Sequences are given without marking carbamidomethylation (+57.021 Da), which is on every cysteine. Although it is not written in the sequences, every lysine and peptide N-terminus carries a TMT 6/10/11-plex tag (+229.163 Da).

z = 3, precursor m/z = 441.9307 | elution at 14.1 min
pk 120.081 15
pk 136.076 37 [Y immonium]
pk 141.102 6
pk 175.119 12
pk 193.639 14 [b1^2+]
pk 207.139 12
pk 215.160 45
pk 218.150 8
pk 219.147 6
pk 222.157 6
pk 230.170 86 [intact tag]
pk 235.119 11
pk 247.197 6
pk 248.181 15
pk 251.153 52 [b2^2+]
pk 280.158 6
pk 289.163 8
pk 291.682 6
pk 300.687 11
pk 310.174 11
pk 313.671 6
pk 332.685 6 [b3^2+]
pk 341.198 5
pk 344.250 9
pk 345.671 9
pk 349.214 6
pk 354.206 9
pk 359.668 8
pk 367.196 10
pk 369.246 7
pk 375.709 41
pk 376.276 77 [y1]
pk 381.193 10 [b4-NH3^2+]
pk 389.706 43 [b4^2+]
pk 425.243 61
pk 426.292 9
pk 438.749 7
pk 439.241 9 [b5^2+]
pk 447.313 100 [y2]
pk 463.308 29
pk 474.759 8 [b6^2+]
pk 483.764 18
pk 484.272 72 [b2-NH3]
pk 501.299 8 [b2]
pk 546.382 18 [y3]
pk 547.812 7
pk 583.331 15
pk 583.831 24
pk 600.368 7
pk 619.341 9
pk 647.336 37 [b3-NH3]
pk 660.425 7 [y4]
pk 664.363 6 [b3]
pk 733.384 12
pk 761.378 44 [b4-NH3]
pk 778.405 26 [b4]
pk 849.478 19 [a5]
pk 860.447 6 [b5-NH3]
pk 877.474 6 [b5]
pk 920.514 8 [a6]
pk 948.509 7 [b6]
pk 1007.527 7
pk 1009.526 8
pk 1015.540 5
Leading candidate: RDYNVAK
Confidence: very high
Modified residues: only the fixed ones
Precursor mass error: -0.7 ppm
Intensity explained: 58%
Organism: Rattus norvegicus
Order not fixed by the main ion series: none

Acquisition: Derived from Rattus norvegicus. Sample details: material: whole brain. Proteolysis was carried out with trypsin. Mass spectrometer Orbitrap Fusion, fragmentation HCD.